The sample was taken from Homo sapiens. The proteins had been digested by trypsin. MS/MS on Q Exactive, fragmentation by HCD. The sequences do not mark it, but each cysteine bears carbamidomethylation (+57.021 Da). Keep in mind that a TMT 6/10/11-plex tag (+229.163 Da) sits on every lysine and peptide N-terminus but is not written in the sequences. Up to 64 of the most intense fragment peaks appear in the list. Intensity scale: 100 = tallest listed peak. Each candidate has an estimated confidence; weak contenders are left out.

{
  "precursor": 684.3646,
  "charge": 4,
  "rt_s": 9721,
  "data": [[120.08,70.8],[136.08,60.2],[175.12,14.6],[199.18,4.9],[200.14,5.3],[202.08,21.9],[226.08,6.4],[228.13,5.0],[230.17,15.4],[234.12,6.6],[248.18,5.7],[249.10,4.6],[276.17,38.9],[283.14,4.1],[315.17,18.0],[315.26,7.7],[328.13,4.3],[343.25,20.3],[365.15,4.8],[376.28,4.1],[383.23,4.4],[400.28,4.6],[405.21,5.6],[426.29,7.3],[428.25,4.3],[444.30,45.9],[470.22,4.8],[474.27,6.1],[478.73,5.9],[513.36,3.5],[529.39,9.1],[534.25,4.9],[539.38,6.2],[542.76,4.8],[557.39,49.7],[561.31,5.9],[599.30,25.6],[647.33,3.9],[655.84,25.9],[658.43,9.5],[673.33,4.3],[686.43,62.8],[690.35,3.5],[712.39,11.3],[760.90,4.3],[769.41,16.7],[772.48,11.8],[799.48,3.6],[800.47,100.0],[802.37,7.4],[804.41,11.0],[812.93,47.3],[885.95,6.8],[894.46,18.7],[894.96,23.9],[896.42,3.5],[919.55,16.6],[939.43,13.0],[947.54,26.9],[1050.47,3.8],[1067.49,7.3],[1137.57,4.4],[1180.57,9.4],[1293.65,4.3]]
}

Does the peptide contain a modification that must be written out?
No reportable modification.

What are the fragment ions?
175.12 = y1+ +R; 276.17 = y2+ +T; 405.21 = y3+ +E; 561.31 = y4+ +R; 690.35 = y5+ +E; 478.73 = y7++ +HE; 542.76 = y8++ +Q; 599.30 = y9++ +L; 655.84 = y10++ +I; 712.39 = y11++ +L; 769.41 = y12++ +N; 812.93 = y13++ +S; 894.46 = y14++ +Y; 343.25 = b1+ +L; 444.30 = b2+ +T; 557.39 = b3+ +L; 686.43 = b4+ +E; 800.47 = b5+ +N; 947.54 = b6+ +F; 673.33 = y5-NH3+; 802.37 = y6-NH3+; 939.43 = y7-NH3+; 470.22 = y7-NH3++; 1067.49 = y8-NH3+; 534.25 = y8-NH3++; 1180.57 = y9-NH3+; 647.33 = y10-NH3++; 760.90 = y12-NH3++; 804.41 = y13-NH3++; 885.95 = y14-NH3++; 1137.57 = y18-NH3++; 426.29 = b2-H2O+; 539.38 = b3-H2O+; 315.26 = a1+; 529.39 = a3+; 658.43 = a4+; 772.48 = a5+; 919.55 = a6+; 200.14 = NL-CO internal; 202.08 = SN internal; 228.13 = NL internal; 315.17 = SNL internal; 365.15 = YSN internal; 428.25 = SNLI internal; 120.08 = imm F; 136.08 = imm Y; 230.17 = intact tag; 894.96 = y14++ iso1

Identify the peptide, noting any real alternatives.
  LTLENFYSNLILQHEERETR [99%]

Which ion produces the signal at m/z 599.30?
At m/z 599.30: y9++, corresponding to the last 9 residues (LQHEERETR), charge 2+.

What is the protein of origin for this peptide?
Serine/threonine-protein kinase 38-like (STK38L, Q9Y2H1), residues 26 to 45.

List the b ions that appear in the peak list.
b1, b2, b3, b4, b5 and b6.